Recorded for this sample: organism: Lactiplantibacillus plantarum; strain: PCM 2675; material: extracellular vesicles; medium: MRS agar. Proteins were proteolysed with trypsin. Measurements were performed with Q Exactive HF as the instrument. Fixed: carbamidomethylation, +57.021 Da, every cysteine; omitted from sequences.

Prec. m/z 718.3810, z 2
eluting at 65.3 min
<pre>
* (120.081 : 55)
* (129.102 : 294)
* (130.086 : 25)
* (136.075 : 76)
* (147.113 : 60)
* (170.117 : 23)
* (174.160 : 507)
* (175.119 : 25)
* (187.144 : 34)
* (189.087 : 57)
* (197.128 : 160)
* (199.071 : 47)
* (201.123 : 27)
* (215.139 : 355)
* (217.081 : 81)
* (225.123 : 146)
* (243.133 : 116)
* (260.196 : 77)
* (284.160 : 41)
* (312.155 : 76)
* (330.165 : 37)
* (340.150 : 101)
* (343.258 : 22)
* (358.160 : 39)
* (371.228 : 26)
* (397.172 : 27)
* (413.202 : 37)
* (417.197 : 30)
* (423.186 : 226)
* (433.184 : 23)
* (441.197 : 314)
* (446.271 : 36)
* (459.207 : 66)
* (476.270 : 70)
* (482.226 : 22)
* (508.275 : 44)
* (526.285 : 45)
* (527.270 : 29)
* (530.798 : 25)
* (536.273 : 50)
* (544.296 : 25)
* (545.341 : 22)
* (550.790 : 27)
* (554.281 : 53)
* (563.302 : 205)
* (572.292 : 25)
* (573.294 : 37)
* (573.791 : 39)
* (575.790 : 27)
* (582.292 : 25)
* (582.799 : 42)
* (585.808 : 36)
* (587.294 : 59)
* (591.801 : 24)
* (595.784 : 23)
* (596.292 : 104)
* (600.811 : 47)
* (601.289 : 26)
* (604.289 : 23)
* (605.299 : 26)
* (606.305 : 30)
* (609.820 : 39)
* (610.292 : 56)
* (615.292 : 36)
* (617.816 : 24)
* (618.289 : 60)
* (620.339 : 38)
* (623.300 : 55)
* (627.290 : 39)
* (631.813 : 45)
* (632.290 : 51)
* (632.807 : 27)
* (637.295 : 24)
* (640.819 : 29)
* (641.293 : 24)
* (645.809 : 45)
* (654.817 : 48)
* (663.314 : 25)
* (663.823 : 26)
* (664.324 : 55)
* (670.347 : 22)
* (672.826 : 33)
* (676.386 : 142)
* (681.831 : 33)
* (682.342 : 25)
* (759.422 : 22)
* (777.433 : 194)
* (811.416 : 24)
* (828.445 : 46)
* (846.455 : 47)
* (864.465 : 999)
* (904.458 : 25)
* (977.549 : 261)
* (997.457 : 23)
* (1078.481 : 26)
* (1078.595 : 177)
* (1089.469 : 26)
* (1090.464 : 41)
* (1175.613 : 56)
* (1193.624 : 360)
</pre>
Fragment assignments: 147.113 (y1) | 260.196 (y2) | 476.270 (y4) | 563.302 (y5) | 676.386 (y6) | 777.433 (y7) | 864.465 (y8) | 977.549 (y9) | 1078.595 (y10) | 1193.624 (y11) | 243.133 (b2) | 358.160 (b3) | 459.207 (b4) | 572.292 (b5) | 129.102 (y1-H2O) | 130.086 (y1-NH3) | 371.228 (y3-H2O) | 759.422 (y7-H2O) | 846.455 (y8-H2O) | 530.798 (y10-H2O++) | 1175.613 (y11-H2O) | 225.123 (b2-H2O) | 340.150 (b3-H2O) | 441.197 (b4-H2O) | 554.281 (b5-H2O) | 215.139 (a2) | 330.165 (a3) | 544.296 (a5) | 189.087 (internal ST) | 199.071 (internal DT-H2O) | 201.123 (internal LS) | 217.081 (internal DT) | 417.197 (internal DTLS)
Rank 1: ELDTLSTLSSELK
ID confidence: high
Lower-ranked matches: none close
Modified residues: none
Error: +1.5 ppm
Bonds covered: 10 of 12
Stretches of unproven order: E1-L2, S10-E11